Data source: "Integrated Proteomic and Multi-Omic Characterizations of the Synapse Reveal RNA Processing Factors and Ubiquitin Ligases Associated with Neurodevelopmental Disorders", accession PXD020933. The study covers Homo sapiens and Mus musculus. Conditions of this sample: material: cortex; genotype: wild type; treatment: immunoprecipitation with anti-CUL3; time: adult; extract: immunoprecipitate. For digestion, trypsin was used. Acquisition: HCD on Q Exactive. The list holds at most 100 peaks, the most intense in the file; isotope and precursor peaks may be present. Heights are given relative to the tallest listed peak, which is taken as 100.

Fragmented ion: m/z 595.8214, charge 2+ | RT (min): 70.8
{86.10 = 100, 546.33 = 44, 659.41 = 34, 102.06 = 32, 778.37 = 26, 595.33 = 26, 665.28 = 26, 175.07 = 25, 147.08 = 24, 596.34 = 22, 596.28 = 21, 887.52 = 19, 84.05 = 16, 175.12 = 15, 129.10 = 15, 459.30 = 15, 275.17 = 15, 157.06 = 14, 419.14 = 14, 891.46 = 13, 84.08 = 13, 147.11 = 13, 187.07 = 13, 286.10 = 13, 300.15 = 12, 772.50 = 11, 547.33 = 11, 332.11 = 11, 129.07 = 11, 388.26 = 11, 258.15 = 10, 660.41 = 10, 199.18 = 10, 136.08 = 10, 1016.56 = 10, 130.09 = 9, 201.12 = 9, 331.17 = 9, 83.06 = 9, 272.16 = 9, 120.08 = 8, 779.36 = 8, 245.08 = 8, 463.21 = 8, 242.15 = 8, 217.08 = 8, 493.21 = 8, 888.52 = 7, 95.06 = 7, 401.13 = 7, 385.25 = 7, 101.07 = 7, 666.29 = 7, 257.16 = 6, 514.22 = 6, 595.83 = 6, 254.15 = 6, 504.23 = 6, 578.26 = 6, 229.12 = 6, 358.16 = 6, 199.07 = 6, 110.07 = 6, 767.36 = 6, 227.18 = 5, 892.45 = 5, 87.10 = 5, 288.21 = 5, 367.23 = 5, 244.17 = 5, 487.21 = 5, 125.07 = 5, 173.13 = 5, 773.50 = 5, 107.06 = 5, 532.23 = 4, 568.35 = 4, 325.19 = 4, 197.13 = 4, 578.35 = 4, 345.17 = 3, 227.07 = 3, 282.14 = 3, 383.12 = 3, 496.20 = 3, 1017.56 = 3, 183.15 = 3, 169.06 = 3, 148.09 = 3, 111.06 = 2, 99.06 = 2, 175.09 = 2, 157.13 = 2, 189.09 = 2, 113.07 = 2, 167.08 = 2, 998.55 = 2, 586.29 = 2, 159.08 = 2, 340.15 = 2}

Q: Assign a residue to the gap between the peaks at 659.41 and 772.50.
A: The spacing comes out at 113.09. That corresponds to leucine or isoleucine (L/I), residue mass 113.08.

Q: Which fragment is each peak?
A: {"84.05": "immonium E-H2O", "84.08": "immonium K-NH3", "86.10": "immonium L/I", "87.10": "immonium L/I 13C", "101.07": "immonium Q", "102.06": "immonium E", "129.10": "y1-H2O", "130.09": "y1-NH3", "147.08": "a2", "147.11": "y1", "157.06": "b2-H2O", "159.08": "internal-SA", "173.13": "internal-LS-CO", "175.07": "b2", "189.09": "internal-SE-CO", "199.07": "internal-SE-H2O", "199.18": "internal-LL-CO", "201.12": "internal-LS", "217.08": "internal-SE", "227.07": "internal-ED-H2O", "227.18": "internal-LL", "229.12": "internal-DL", "242.15": "internal-LQ", "245.08": "internal-ED", "254.15": "internal-LSA-H2O", "257.16": "y2-H2O", "258.15": "y2-NH3", "272.16": "internal-LSA", "275.17": "y2", "286.10": "b3-H2O", "332.11": "internal-SED", "340.15": "internal-EDL-H2O", "358.16": "internal-EDL", "385.25": "internal-LLSA", "388.26": "y3", "401.13": "b4-H2O", "419.14": "b4", "459.30": "y4", "504.23": "a5", "514.22": "b5-H2O", "532.23": "b5", "546.33": "y5", "547.33": "y5 13C", "659.41": "y6", "660.41": "y6 13C", "772.50": "y7", "773.50": "y7 13C", "887.52": "y8", "888.52": "y8 13C", "998.55": "y9-H2O", "1016.56": "y9", "1017.56": "y9 13C"}

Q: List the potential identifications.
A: SSEDLLSALQK (prob. 0.99)

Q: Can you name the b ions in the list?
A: b2, b4 and b5.

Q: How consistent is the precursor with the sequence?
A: Calculated m/z 595.8168 implies an error of +7.7 ppm.